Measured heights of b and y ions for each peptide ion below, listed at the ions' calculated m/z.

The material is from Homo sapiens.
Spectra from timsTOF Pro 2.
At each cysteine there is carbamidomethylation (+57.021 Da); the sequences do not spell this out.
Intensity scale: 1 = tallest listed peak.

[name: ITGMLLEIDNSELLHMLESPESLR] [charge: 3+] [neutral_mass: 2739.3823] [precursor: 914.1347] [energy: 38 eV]
m/z 1316.640, Int. 0.057 (b12+)
m/z 1314.156, Int. 0.027 (y23++)
m/z 1311.673, Int. 0.060 (y11+)
m/z 1263.633, Int. 0.264 (y22++)
m/z 1235.122, Int. 0.123 (y21++)
m/z 1198.589, Int. 0.098 (y10+)
m/z 1187.598, Int. 0.082 (b11+)
m/z 1183.585, Int. 0.087 (b21++)
m/z 1169.602, Int. 0.414 (y20++)
m/z 1113.060, Int. 0.526 (y19++)
m/z 1070.537, Int. 0.027 (b19++)
m/z 1061.530, Int. 0.169 (y9+)
m/z 1056.518, Int. 0.847 (y18++)
m/z 1027.021, Int. 0.153 (b18++)
m/z 991.996, Int. 0.738 (y17++)
m/z 986.523, Int. 0.090 (b9+)
m/z 962.500, Int. 0.123 (b17++)
m/z 935.454, Int. 0.616 (y16++)
m/z 930.489, Int. 0.196 (y8+)
m/z 905.958, Int. 0.289 (b16++)
m/z 877.941, Int. 0.207 (y15++)
m/z 871.496, Int. 0.256 (b8+)
m/z 840.437, Int. 0.060 (b15++)
m/z 820.919, Int. 0.155 (y14++)
m/z 817.405, Int. 0.330 (y7+)
m/z 777.403, Int. 0.275 (y13++)
m/z 758.412, Int. 0.414 (b7+)
m/z 712.882, Int. 0.158 (y12++)
m/z 688.362, Int. 0.253 (y6+)
m/z 656.340, Int. 0.248 (y11++)
m/z 629.369, Int. 0.665 (b6+)
m/z 601.330, Int. 0.289 (y5+)
m/z 599.798, Int. 0.272 (y10++)
m/z 516.285, Int. 1.000 (b5+)
m/z 409.206, Int. 0.065 (y7++)
m/z 403.201, Int. 0.962 (b4+)
m/z 375.235, Int. 0.234 (y3+)
m/z 288.203, Int. 0.101 (y2+)
m/z 272.160, Int. 0.248 (b3+)
m/z 215.139, Int. 0.087 (b2+)
$$$$

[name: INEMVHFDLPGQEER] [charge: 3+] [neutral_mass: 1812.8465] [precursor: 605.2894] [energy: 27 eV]
m/z 1227.575, Int. 0.117 (y10+)
m/z 1090.516, Int. 0.213 (y9+)
m/z 986.440, Int. 0.117 (b8+)
m/z 850.888, Int. 0.266 (y14++)
m/z 828.421, Int. 0.330 (y7+)
m/z 793.867, Int. 0.383 (y13++)
m/z 729.346, Int. 0.436 (y12++)
m/z 724.345, Int. 0.117 (b6+)
m/z 715.337, Int. 0.542 (y6+)
m/z 663.826, Int. 0.638 (y11++)
m/z 618.284, Int. 0.542 (y5+)
m/z 561.263, Int. 0.106 (y4+)
m/z 550.266, Int. 0.372 (b9++)
m/z 358.172, Int. 1.000 (y6++)
m/z 357.177, Int. 0.277 (b3+)
m/z 304.162, Int. 0.372 (y2+)
$$$$

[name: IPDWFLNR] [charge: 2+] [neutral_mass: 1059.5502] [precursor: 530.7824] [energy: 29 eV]
m/z 947.473, Int. 0.379 (y7+)
m/z 850.421, Int. 1.000 (y6+)
m/z 735.394, Int. 0.724 (y5+)
m/z 659.319, Int. 0.115 (b5+)
m/z 549.314, Int. 0.460 (y4+)
m/z 402.246, Int. 0.678 (y3+)
m/z 326.171, Int. 0.609 (b3+)
m/z 289.162, Int. 0.529 (y2+)
$$$$

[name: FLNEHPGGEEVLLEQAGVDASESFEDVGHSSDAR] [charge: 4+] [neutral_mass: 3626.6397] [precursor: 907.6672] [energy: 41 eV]
m/z 1322.638, Int. 0.108 (b12+)
m/z 1306.566, Int. 0.279 (y12+)
m/z 1210.054, Int. 0.469 (y23++)
m/z 1209.553, Int. 0.288 (b11+)
m/z 1153.512, Int. 0.306 (y22++)
m/z 1110.485, Int. 0.207 (b10+)
m/z 1096.970, Int. 0.567 (y21++)
m/z 1072.465, Int. 0.207 (y10+)
m/z 1032.449, Int. 0.189 (y20++)
m/z 981.442, Int. 0.216 (b9+)
m/z 968.419, Int. 0.469 (y19++)
m/z 943.423, Int. 0.369 (y9+)
m/z 932.901, Int. 0.811 (y18++)
m/z 910.944, Int. 0.189 (b17++)
m/z 904.390, Int. 0.441 (y17++)
m/z 882.434, Int. 0.441 (b16++)
m/z 854.856, Int. 0.423 (y16++)
m/z 852.400, Int. 0.189 (b8+)
m/z 846.915, Int. 0.207 (b15++)
m/z 828.396, Int. 0.387 (y8+)
m/z 797.342, Int. 0.423 (y15++)
m/z 795.378, Int. 0.487 (b7+)
m/z 782.886, Int. 0.676 (b14++)
m/z 761.824, Int. 0.414 (y14++)
m/z 738.357, Int. 0.108 (b6+)
m/z 729.327, Int. 0.090 (y7+)
m/z 718.364, Int. 0.423 (b13++)
m/z 718.308, Int. 0.090 (y13++)
m/z 672.306, Int. 0.207 (y6+)
m/z 661.822, Int. 1.000 (b12++)
m/z 653.787, Int. 0.549 (y12++)
m/z 641.304, Int. 0.469 (b5+)
m/z 610.271, Int. 0.243 (y11++)
m/z 605.280, Int. 0.423 (b11++)
m/z 555.746, Int. 0.423 (b10++)
m/z 536.736, Int. 0.423 (y10++)
m/z 535.247, Int. 0.090 (y5+)
m/z 504.245, Int. 0.324 (b4+)
m/z 448.215, Int. 0.198 (y4+)
m/z 375.203, Int. 0.315 (b3+)
m/z 361.183, Int. 0.351 (y3+)
m/z 246.156, Int. 0.360 (y2+)
$$$$

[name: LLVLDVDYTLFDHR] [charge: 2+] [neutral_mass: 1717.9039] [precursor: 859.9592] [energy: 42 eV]
m/z 1407.741, Int. 0.099 (b12+)
m/z 1280.591, Int. 0.176 (y10+)
m/z 1165.564, Int. 0.076 (y9+)
m/z 1066.495, Int. 0.565 (y8+)
m/z 951.468, Int. 0.344 (y7+)
m/z 788.405, Int. 0.267 (y6+)
m/z 768.450, Int. 0.160 (b7+)
m/z 687.357, Int. 0.672 (y5+)
m/z 653.423, Int. 0.519 (b6+)
m/z 574.273, Int. 0.344 (y4+)
m/z 554.355, Int. 0.183 (b5+)
m/z 439.328, Int. 0.305 (b4+)
m/z 427.205, Int. 0.351 (y3+)
m/z 326.244, Int. 1.000 (b3+)
m/z 312.178, Int. 0.580 (y2+)
m/z 227.175, Int. 0.405 (b2+)
$$$$

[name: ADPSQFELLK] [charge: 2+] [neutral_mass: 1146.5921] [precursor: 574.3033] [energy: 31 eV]
m/z 1001.494, Int. 0.416 (b9+)
m/z 961.535, Int. 0.247 (y8+)
m/z 888.410, Int. 0.247 (b8+)
m/z 864.483, Int. 1.000 (y7+)
m/z 777.451, Int. 0.674 (y6+)
m/z 775.326, Int. 0.124 (b7+)
m/z 649.392, Int. 0.596 (y5+)
m/z 502.324, Int. 0.472 (y4+)
m/z 499.215, Int. 0.112 (b5+)
m/z 373.281, Int. 0.326 (y3+)
m/z 284.124, Int. 0.506 (b3+)
m/z 260.197, Int. 0.528 (y2+)
$$$$

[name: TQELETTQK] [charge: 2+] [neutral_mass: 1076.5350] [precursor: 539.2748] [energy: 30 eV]
m/z 976.495, Int. 0.053 (y8+)
m/z 848.436, Int. 1.000 (y7+)
m/z 719.393, Int. 0.340 (y6+)
m/z 702.330, Int. 0.229 (b6+)
m/z 606.309, Int. 0.356 (y5+)
m/z 601.283, Int. 0.298 (b5+)
m/z 477.267, Int. 0.362 (y4+)
m/z 472.240, Int. 0.069 (b4+)
m/z 376.219, Int. 0.112 (y3+)
m/z 359.156, Int. 0.718 (b3+)
m/z 275.171, Int. 0.314 (y2+)
m/z 230.114, Int. 0.282 (b2+)
$$$$

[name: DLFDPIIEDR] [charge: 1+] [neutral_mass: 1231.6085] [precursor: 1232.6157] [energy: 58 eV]
m/z 1117.589, Int. 0.083 (y9+)
m/z 1058.504, Int. 0.066 (b9+)
m/z 1004.505, Int. 0.019 (y8+)
m/z 943.477, Int. 0.019 (b8+)
m/z 857.436, Int. 0.062 (y7+)
m/z 814.435, Int. 0.017 (b7+)
m/z 742.409, Int. 1.000 (y6+)
m/z 701.350, Int. 0.083 (b6+)
m/z 588.266, Int. 0.056 (b5+)
m/z 532.273, Int. 0.043 (y4+)
m/z 491.214, Int. 0.076 (b4+)
m/z 419.188, Int. 0.061 (y3+)
m/z 290.146, Int. 0.080 (y2+)
m/z 229.118, Int. 0.049 (b2+)
$$$$

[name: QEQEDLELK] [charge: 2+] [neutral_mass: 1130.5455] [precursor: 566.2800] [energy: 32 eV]
m/z 1003.494, Int. 0.299 (y8+)
m/z 874.452, Int. 0.322 (y7+)
m/z 746.393, Int. 0.287 (y6+)
m/z 617.350, Int. 0.402 (y5+)
m/z 502.324, Int. 0.529 (y4+)
m/z 389.239, Int. 1.000 (y3+)
m/z 386.167, Int. 0.701 (b3+)
m/z 260.197, Int. 0.770 (y2+)
m/z 258.108, Int. 0.299 (b2+)
$$$$

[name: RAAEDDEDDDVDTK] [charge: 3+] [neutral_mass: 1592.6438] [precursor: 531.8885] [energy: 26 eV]
m/z 1166.433, Int. 0.040 (y10+)
m/z 1132.402, Int. 0.008 (b10+)
m/z 1051.406, Int. 0.048 (y9+)
m/z 1017.376, Int. 0.042 (b9+)
m/z 936.379, Int. 0.073 (y8+)
m/z 902.349, Int. 0.049 (b8+)
m/z 807.337, Int. 0.621 (y7+)
m/z 787.322, Int. 0.234 (b7+)
m/z 724.276, Int. 0.043 (b13++)
m/z 719.279, Int. 0.027 (y13++)
m/z 692.310, Int. 0.618 (y6+)
m/z 658.279, Int. 1.000 (b6+)
m/z 648.242, Int. 0.063 (y11++)
m/z 583.720, Int. 0.052 (y10++)
m/z 577.283, Int. 0.368 (y5+)
m/z 566.705, Int. 0.046 (b10++)
m/z 543.252, Int. 0.502 (b5+)
m/z 526.207, Int. 0.034 (y9++)
m/z 509.191, Int. 0.026 (b9++)
m/z 468.693, Int. 0.053 (y8++)
m/z 462.256, Int. 0.247 (y4+)
m/z 451.678, Int. 0.008 (b8++)
m/z 428.225, Int. 0.421 (b4+)
m/z 404.172, Int. 0.063 (y7++)
m/z 394.164, Int. 0.040 (b7++)
m/z 363.187, Int. 0.251 (y3+)
m/z 346.659, Int. 0.063 (y6++)
m/z 299.183, Int. 0.238 (b3+)
m/z 272.130, Int. 0.021 (b5++)
m/z 248.160, Int. 0.201 (y2+)
m/z 228.146, Int. 0.037 (b2+)
m/z 214.616, Int. 0.046 (b4++)
$$$$